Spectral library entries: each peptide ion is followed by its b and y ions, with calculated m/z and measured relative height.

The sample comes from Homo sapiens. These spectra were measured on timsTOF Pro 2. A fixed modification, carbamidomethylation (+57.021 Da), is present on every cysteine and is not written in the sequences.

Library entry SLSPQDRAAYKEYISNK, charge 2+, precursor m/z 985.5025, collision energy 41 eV
461.272	100	y4
624.335	67	y5
628.294	88	b6
753.378	38	y6
926.469	56	b9
1217.627	63	b11
1622.817	47	b14

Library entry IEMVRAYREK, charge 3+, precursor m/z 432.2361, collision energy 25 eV
374.174	2	b3
432.257	4	y3
461.267	23	y7++
473.243	6	b4
526.787	62	y8++
574.798	8	b9++
591.308	100	y9++
595.320	11	y4
629.344	6	b5
666.357	3	y5

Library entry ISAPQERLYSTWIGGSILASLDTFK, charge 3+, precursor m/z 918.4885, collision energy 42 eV
573.301	88	b10++
623.340	60	y5
710.372	43	y6
716.865	57	b12++
773.407	82	b13++
781.409	53	y7
782.416	64	b7
894.493	43	y8
895.500	38	b8
1022.547	62	b19++
1058.563	53	b9
1066.063	90	b20++
1094.609	49	y10
1145.595	68	b10
1151.631	33	y11
1208.652	100	y12
1246.643	42	b11
1321.736	41	y13

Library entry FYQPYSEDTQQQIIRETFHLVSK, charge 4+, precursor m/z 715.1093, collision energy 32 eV
234.145	6	y2
311.139	39	b2
333.213	37	y3
439.198	41	b3
446.297	36	y4
536.250	34	b4
558.812	52	y9++
583.356	68	y5
615.354	32	y10++
671.896	43	y11++
699.314	6	b5
730.425	32	y6
735.925	52	y12++
799.954	29	y13++
863.984	46	y14++
914.507	51	y15++
915.388	20	b7
960.515	30	y8
972.021	100	y16++
1030.415	54	b8
1036.542	35	y17++
1064.503	27	b17++
1080.058	81	y18++
1161.590	50	y19++
1259.521	6	b10

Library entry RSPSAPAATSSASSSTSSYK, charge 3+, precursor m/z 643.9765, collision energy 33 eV
298.661	58	b6++
310.176	24	y2
334.180	63	b7++
341.193	33	b3
369.698	100	b8++
397.208	41	y3
420.222	41	b9++
428.225	20	b4
484.240	42	y4
499.262	60	b5
585.288	25	y5
596.770	54	y12++
667.352	27	b7
672.320	29	y6
673.321	53	b15++
738.389	45	b8
759.352	12	y7
839.437	34	b9
846.384	73	y8
887.411	23	y19++
917.421	64	y9
926.469	48	b10
1004.453	44	y10
1013.501	47	b11
1084.538	39	b12
1091.485	33	y11
1171.570	26	b13
1192.533	12	y12
1258.602	46	b14

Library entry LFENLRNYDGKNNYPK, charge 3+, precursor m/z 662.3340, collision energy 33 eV
244.166	46	y2
261.160	54	b2
390.202	31	b3
407.229	71	y3
410.719	100	y7++
468.233	54	y8++
521.272	32	y4
583.285	20	b9++
611.796	33	b10++
635.315	73	y5
684.836	43	y11++
732.865	71	b12++
741.378	54	y12++
763.410	24	y6
789.887	50	b13++
798.400	40	y13++
820.431	36	y7
862.921	92	y14++
871.418	51	b14++
887.473	31	b7
935.458	23	y8
936.455	65	y15++
1050.537	33	b8
1165.564	38	b9

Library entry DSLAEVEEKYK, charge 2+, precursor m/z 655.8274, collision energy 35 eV
203.066	57	b2
310.176	54	y2
316.150	68	b3
387.187	73	b4
438.271	100	y3
516.230	27	b5
567.314	83	y4
615.298	38	b6
696.356	42	y5
744.341	34	b7
795.425	50	y6
873.384	44	b8
924.467	40	y7
995.504	85	y8
1108.589	29	y9
1164.542	47	b10

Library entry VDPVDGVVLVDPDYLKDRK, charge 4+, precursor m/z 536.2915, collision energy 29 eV
303.214	57	y2
411.745	25	y6++
517.785	93	y8++
526.251	41	b5
546.336	90	y4
575.299	59	y9++
583.272	55	b6
624.833	100	y10++
681.375	7	y11++
682.341	46	b7
781.409	59	b8
808.954	67	y14++
822.483	45	y6
920.472	68	b17++
937.510	53	y7
1034.563	43	y8
1149.590	43	y9

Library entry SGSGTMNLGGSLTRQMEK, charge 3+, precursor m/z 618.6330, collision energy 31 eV
232.093	17	b3
276.155	20	y2
390.162	16	b5
407.196	20	y3
453.247	21	y7++
525.274	10	y9++
535.254	23	y4
553.785	27	y10++
610.327	34	y11++
667.348	42	y12++
691.356	16	y5
724.352	28	b15++
732.869	100	y13++
748.329	15	b8
783.392	33	y14++
792.403	17	y6
805.351	9	b9
811.903	24	y15++
855.419	31	y16++
883.930	31	y17++
905.487	18	y7
1049.541	12	y9
1106.562	19	y10

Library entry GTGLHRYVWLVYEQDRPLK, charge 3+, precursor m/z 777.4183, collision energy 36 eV
357.250	18	y3
378.722	15	y6++
393.206	34	b7++
442.741	28	b8++
443.243	40	y7++
466.241	11	b5
513.351	69	y4
524.775	95	y8++
535.780	76	b9++
574.309	43	y9++
592.322	50	b10++
622.342	6	b6
628.378	18	y5
641.856	32	b11++
723.388	56	b12++
723.891	17	y11++
756.436	22	y6
773.425	33	y12++
785.405	21	b7
787.909	22	b13++
851.939	35	b14++
854.956	17	y13++
884.474	30	b8
885.479	30	y7
909.452	17	b15++
987.503	23	b16++
1001.536	20	y15++
1048.542	100	y8
1070.553	13	b9
1086.589	28	y17++
1092.571	25	b18++
1147.611	38	y9
1183.637	21	b10
1260.695	18	y10
1282.705	20	b11
1445.769	6	b12
1446.774	13	y11

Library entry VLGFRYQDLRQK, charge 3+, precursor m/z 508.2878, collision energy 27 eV
270.181	22	b3
272.682	30	y4++
417.250	2	b4
431.272	19	y3
475.756	32	y7++
544.357	27	y4
553.807	30	y8++
627.341	23	y9++
655.852	93	y10++
688.875	22	b11++
712.394	100	y11++
950.505	15	y7
979.500	17	b8
1106.607	6	y8

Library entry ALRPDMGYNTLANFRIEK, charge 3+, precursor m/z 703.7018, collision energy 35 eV
276.155	54	y2
277.158	56	b5++
341.230	42	b3
389.239	18	y3
403.730	86	y6++
495.790	81	y8++
509.742	71	b9++
545.341	48	y4
546.314	41	y9++
553.309	59	b5
560.266	64	b10++
603.336	75	y10++
616.808	65	b11++
652.327	34	b12++
684.350	62	b6
692.409	57	y5
709.348	55	b13++
741.371	65	b7
806.452	100	y6
836.412	17	y14++
860.933	52	b15++
877.489	93	y7
884.938	46	y15++
904.435	33	b8
917.475	92	b16++
981.996	50	b17++
990.573	23	y8
1018.477	47	b9
1091.621	46	y9
1119.525	62	b10
1205.664	50	y10
1232.609	29	b11